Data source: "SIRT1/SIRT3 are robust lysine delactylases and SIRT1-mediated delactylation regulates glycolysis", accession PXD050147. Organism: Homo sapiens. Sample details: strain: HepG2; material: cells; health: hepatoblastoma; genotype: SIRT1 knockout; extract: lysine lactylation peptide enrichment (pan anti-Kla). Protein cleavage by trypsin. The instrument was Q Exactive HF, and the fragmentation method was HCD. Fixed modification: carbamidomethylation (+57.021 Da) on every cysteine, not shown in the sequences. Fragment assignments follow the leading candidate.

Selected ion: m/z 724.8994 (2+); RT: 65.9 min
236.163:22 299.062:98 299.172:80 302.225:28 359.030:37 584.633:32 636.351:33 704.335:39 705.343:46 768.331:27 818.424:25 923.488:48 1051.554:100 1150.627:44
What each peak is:
y8+: 1051.554
b3+: 299.172
y7+: 923.488
y9+: 1150.627
y5+: 636.351
Hits:
#1 GQIVQSK(+72.02)INSFR	40%
#2 anything else	60%
Measured neutral mass: 1447.784 Da